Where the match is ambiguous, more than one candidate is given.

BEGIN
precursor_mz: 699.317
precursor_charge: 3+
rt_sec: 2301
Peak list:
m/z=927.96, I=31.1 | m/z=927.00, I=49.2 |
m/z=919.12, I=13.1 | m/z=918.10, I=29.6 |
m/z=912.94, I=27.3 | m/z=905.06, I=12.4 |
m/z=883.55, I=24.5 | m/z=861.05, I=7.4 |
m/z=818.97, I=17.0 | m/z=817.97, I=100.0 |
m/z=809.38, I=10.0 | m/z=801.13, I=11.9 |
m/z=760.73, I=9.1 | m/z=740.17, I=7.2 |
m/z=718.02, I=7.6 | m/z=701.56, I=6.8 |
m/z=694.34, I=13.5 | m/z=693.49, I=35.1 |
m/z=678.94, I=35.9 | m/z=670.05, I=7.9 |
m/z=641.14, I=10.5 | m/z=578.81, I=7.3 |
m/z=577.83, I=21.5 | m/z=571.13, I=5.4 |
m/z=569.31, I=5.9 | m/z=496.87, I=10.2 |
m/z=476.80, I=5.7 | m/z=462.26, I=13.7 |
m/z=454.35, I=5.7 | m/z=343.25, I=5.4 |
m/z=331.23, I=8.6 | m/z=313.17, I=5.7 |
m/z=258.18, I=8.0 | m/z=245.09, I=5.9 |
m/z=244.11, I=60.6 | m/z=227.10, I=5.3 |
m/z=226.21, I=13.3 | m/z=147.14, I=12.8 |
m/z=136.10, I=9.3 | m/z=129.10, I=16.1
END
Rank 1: RESFLYRSDSDYDMSPK - 0.99
Molecular formula: C90H134N24O32S; Theoretical neutral mass: 2094.9317 Da; Explained intensity: 68%; Cleavages seen: 8 of 16; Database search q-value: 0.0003; Observed mass: 2094.929 Da; Stretches of unproven order: R1-R7, S8-D9, S10-D11
Ions assigned:
  817.97 b13^2
  244.11 y2
  927.00 b15^2
  678.94 b11^2
  693.49 precursor-H2O^3
  918.10 b15-H2O^2
  883.55 b14^2
  577.83 b9^2
  129.10 a1 or y1-H2O
  462.26 y4
  226.21 y2-H2O
  147.14 y1
  136.10 immonium Y
  760.73 b12^2
  331.23 y3
  258.18 a2
  670.05 b11-H2O^2
  740.17 y6
  476.80 b7^2
  313.17 y3-H2O

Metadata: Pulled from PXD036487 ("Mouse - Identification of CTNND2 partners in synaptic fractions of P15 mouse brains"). The material is from Mus musculus. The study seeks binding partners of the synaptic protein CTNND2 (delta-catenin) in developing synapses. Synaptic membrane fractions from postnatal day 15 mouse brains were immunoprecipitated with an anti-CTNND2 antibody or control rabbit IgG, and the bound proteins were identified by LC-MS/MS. Experimental condition: strain: Swiss; material: brain synaptic membrane fraction; time: postnatal day 15. The protease here was trypsin. The instrument in this experiment was Orbitrap Fusion; ions were fragmented by HCD. Expect fragment mass errors of up to 0.5 m/z.